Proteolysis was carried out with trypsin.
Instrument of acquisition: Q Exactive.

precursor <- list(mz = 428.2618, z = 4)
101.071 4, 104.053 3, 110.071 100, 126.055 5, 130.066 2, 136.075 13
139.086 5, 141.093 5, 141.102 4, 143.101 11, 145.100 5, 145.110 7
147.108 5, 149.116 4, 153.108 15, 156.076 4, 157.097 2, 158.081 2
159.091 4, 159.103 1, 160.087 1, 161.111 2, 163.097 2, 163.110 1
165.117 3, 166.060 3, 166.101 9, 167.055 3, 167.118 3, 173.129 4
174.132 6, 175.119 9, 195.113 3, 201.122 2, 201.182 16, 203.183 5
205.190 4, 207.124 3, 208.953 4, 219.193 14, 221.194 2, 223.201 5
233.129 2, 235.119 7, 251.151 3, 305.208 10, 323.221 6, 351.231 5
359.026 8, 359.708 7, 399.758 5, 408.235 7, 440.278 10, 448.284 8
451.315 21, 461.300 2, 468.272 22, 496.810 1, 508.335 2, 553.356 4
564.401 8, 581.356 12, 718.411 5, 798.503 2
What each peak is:
mz,ion
451.32,y1 +K[iTRAQ8plex]
564.40,y2 +L
351.23,y3²⁺ +H
798.50,y4 +P
399.76,y4²⁺
448.28,y5²⁺ +P
496.81,y6²⁺ +P
468.27,b1 +[iTRAQ8plex]-Y
581.36,b2 +L
718.41,b3 +H
359.71,b3²⁺
408.24,b4²⁺ +P
440.28,a1
553.36,a2
167.12,int PP-CO
195.11,int PP
207.12,int HP-CO
235.12,int HP
110.07,imm(H)
136.08,imm(Y)
305.21,intact tag
Proposed peptide: [iTRAQ8plex]-YLHPPPHLK[iTRAQ8plex]
How sure: firm
Modified residues: an iTRAQ 8-plex tag on the N-terminus and an iTRAQ 8-plex tag on K9
Elemental formula: C68[13C]14H128N20[15N]2O17
Monoisotopic mass: 1709.0238 Da
Precursor error: -3.3 ppm
Share of listed intensity explained: 56%
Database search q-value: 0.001
Measured neutral mass: 1709.018 Da
Residues whose order the peaks leave open: none